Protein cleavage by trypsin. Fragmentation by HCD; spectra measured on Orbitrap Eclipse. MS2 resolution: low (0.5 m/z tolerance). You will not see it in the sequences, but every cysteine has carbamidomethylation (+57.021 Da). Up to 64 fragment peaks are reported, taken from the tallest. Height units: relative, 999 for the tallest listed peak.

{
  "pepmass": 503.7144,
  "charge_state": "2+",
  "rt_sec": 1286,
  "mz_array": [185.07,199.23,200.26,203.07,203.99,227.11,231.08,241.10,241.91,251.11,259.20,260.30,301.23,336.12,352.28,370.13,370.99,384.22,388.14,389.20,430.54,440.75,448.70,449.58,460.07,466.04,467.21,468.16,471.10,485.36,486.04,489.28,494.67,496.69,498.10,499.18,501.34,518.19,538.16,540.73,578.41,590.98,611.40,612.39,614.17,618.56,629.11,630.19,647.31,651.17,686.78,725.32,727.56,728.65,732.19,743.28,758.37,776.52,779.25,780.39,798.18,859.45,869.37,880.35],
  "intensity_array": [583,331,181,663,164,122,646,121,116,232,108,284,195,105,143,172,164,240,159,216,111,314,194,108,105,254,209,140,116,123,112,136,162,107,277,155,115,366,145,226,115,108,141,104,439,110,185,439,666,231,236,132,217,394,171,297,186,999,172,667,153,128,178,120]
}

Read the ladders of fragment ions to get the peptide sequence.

The precursor's neutral mass is 1005.414 Da, given m/z 503.7144 and charge 2+.

y series from the C-terminal end, starting value H2O + H+ (19.018):
y2 260.30: +241.28 = a gap that may be K/Q + L/I (this step gives no order)
y3 389.20: +128.90 = E
y4 518.19: +128.99 = E
y5 647.31: +129.12 = E
y6 776.52: +129.21 = E
Difference between MH+ and the last y ion: 229.90 = a gap that may be D + D, or E + T, or M + V (this step gives no order)

b series, read from the N-terminus, starting from a proton (1.007):
b2 231.08: +230.07 = a gap that may be D + D, or E + T, or M + V (this step gives no order)
b4 489.28: +258.20 = maybe E + E

These singly charged ions give only part of the sequence: <230.07>EEEE<241.28>.

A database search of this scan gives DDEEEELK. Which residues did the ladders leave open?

The gap of 230.07 is DD, calculated 230.054.
The gap of 241.28 is LK, calculated 241.179.
Whole peptide: calculated 1005.414 Da, measured 1005.414.

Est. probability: 0.99
Assigned peaks: 203.07 [a2]; 231.08 [b2]; 260.30 [y2]; 389.20 [y3]; 471.10 [b4-H2O]; 489.28 [b4]; 494.67 [p-H2O++]; 518.19 [y4]; 647.31 [y5]; 776.52 [y6]